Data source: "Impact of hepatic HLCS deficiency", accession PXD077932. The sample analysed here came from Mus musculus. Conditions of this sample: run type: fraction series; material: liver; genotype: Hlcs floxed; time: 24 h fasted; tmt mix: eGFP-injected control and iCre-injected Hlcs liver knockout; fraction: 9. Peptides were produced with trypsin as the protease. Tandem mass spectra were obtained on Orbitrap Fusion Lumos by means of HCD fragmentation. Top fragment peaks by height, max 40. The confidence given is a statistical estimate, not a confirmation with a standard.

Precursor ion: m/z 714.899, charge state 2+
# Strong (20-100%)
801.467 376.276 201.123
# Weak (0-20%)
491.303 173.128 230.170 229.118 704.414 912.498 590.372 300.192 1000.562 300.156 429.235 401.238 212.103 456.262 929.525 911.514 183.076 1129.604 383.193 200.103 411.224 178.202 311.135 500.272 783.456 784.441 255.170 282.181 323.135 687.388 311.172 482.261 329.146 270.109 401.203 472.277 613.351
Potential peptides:
  VISTAHSLEDK[TMT6plex] (confidence 0.99)
Chemical formula: C59[13C]4H106N15[15N]O21
Calculated monoisotopic mass: 1427.7823 Da
Matched intensity: 24%
Backbone bonds with an ion: 5 of 10
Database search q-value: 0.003
Protein: Quinone oxidoreductase-like protein 1 (Cryzl1, Q921W4)
Location: 172-182
Protein's organism: Mus musculus
Fragment matches:
mz,ion
230.170,cleaved tag
282.181,b3-18
300.192,b3
376.276,y1
401.238,b4
472.277,b5
491.303,y2
1129.604,y8